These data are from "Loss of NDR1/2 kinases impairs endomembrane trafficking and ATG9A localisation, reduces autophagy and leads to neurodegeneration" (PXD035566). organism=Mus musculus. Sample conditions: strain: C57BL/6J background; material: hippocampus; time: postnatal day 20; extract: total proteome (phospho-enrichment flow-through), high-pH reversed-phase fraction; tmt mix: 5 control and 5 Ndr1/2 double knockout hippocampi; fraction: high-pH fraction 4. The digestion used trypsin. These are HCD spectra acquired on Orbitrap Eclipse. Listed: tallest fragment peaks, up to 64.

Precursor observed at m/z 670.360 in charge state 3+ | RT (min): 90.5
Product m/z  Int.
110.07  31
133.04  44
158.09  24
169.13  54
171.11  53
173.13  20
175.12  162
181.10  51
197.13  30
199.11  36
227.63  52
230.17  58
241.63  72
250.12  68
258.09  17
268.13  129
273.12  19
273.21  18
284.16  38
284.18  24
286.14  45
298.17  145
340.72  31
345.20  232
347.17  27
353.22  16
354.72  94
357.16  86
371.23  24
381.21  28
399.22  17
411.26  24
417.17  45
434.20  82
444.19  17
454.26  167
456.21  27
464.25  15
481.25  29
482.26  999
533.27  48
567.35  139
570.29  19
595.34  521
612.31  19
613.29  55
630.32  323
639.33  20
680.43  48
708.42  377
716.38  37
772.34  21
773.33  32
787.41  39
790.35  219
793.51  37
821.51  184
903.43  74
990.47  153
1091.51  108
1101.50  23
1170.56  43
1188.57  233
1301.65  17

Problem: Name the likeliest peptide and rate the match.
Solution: (+229.16)-DHILLPTSIC(+57.02)PVSGDR
Chance of being right: 0.99

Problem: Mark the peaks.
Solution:
110.07  imm H
133.04  imm C(cam)
158.09  y1-NH3
169.13  PV-CO internal
171.11  PT-CO internal
175.12  y1
181.10  PT-H2O internal
197.13  PV internal
199.11  PT internal
230.17  cleaved tag
241.63  b2++
258.09  C(+57.02)P internal
268.13  PTS-H2O internal
273.12  y2-NH3
284.16  PVS internal
286.14  PTS internal
298.17  b3++
345.20  b1
347.17  y3
354.72  b4++
357.16  C(+57.02)PV internal
399.22  LPTS internal
411.26  b5++
417.17  y4-NH3
434.20  y4
444.19  C(+57.02)PVS internal
454.26  a2
456.21  PVSGD internal
464.25  b2-H2O
482.26  b2
533.27  y5
567.35  a3
595.34  b3
612.31  y6-H2O
613.29  y6-NH3
630.32  y6
680.43  a4
708.42  b4
772.34  y7-H2O
773.33  y7-NH3
790.35  y7
793.51  a5
821.51  b5
903.43  y8
990.47  y9
1091.51  y10
1170.56  y11-H2O
1188.57  y11
1301.65  y12